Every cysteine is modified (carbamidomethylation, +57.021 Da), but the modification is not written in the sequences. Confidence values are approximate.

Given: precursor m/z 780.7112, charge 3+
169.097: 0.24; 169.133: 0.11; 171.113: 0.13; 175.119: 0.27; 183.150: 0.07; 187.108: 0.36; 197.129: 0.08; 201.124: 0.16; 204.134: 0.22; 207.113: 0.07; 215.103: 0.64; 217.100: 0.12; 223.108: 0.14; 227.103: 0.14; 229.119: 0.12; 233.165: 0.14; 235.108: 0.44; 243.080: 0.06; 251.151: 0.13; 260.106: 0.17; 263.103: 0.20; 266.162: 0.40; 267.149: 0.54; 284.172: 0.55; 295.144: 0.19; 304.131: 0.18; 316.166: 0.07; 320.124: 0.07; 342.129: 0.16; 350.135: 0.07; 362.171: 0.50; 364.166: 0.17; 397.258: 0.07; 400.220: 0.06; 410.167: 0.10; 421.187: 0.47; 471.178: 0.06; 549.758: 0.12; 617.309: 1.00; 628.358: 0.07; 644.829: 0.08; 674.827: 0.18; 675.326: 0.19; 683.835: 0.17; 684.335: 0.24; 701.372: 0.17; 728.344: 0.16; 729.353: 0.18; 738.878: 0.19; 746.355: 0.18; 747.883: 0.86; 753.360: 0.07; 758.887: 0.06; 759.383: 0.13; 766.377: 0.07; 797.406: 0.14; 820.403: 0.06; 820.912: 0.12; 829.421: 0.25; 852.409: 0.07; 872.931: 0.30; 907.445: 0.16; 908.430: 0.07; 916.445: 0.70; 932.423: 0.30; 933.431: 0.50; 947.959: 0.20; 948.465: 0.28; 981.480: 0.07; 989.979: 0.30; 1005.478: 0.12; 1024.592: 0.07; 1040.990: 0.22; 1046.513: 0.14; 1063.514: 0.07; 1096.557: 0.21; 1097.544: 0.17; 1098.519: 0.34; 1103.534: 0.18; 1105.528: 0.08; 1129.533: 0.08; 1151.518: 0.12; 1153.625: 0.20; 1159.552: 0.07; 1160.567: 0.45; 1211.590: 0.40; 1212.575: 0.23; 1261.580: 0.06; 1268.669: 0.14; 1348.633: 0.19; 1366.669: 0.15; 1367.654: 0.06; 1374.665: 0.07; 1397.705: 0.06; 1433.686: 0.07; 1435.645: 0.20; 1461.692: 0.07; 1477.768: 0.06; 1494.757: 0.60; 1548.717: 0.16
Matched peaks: y2 +HK 284.172, y3 +I 397.258, y8 1024.592, y9 +E 1153.625, y10 +D 1268.669, y11 +E 1397.705, y12 +P 1494.757, y12^2 747.883, y13^2 +Y 829.421, y14^2 +S 872.931, y15^2 +S 916.445, y16^2 +F 989.979, y17^2 +F 1063.514, b2 +VD 215.103, b3 +F 362.171, y2-18 266.162, y2-17 267.149, y12-18^2 738.878, y13-18^2 820.403, y15-18^2 907.445, a2 187.108, PED internal 342.129, y13-18^2 iso1 820.912
Peptide candidates:
1. VDFFSSYPEDETLRQEIHK (prob. 0.99)
Chemical formula: C105H154N26O35 | Theoretical neutral mass: 2339.1070 Da | Share of listed intensity explained: 36% | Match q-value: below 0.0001 | Neutral mass: 2339.112 Da

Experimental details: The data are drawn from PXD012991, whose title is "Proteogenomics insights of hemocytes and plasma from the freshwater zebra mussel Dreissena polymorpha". The sample originates from Dreissena polymorpha. Cleavage enzyme: trypsin. The instrument in this experiment was Q Exactive.